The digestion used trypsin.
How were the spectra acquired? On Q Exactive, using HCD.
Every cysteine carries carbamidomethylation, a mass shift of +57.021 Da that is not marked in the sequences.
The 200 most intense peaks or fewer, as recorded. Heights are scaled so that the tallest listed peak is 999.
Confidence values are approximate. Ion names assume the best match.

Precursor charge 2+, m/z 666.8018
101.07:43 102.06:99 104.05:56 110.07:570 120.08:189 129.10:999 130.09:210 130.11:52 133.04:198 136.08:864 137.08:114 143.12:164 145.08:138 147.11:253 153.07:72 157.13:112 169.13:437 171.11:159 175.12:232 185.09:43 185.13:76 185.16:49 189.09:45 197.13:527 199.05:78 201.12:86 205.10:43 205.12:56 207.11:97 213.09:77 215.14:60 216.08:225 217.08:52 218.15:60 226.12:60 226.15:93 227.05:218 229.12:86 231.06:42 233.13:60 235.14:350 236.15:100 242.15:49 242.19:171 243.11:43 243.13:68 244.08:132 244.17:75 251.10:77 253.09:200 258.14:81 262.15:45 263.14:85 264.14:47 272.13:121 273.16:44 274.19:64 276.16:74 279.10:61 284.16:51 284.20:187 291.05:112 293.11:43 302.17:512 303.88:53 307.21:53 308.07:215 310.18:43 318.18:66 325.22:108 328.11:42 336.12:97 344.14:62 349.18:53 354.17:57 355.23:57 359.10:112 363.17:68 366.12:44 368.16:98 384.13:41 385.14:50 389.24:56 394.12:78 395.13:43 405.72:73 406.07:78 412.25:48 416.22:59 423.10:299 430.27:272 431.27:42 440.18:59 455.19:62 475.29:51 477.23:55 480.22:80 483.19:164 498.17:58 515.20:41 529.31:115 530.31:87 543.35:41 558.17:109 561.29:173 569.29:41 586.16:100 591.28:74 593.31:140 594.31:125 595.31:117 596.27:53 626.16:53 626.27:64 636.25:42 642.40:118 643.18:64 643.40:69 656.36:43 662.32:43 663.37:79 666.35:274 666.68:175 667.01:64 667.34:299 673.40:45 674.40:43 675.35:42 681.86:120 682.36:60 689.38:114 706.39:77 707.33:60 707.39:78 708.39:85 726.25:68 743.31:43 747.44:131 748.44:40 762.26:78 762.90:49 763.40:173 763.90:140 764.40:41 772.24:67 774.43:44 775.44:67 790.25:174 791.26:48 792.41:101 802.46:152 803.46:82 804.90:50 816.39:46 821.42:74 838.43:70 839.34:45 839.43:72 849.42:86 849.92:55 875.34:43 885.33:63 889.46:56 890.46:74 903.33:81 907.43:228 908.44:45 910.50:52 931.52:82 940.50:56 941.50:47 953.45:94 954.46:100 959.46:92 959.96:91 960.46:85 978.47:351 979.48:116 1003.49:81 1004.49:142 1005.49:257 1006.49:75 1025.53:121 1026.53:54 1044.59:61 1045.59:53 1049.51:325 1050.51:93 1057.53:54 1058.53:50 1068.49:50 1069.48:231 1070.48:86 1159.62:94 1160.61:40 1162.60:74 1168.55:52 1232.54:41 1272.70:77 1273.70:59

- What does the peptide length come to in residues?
  11 residues.

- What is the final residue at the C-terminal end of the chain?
  S (serine).

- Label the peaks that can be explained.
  {"205.12": "y2", "302.17": "y3", "430.27": "y4", "543.35": "y5", "747.44": "y7", "910.50": "y8", "1025.53": "y9", "308.07": "b2", "423.10": "b3", "586.16": "b4", "643.18": "b5", "790.25": "b6", "903.33": "b7", "284.16": "y3-H2O", "412.25": "y4-H2O", "673.40": "y6-NH3", "244.08": "b2-CH4SO", "359.10": "b3-CH4SO", "726.25": "b6-CH4SO", "772.24": "b6-H2O", "839.34": "b7-CH4SO", "885.33": "b7-H2O", "133.04": "a1", "558.17": "a4", "762.26": "a6", "875.34": "a7", "318.18": "int GFI", "325.22": "int KPV", "336.12": "int DYG", "368.16": "int YGF", "483.19": "int DYGF", "104.05": "imm(M)", "120.08": "imm(F)", "136.08": "imm(Y)", "137.08": "imm(Y) 13C", "431.27": "y4 13C", "748.44": "y7 13C", "791.26": "b6 13C", "1026.53": "y9 13C"}

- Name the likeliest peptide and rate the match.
  CM(ox)DYGFIKPVS (0.99)
Likely also present: GILAADESTGSIAK/2 at m/z 666.86, with y1 147.11, b2 171.11, y2 218.15, b3 284.20, b4 355.23, y5 475.29, y7 663.37, y8 792.41, y9 907.43, y10 978.47, y11 1049.51, y12 1162.60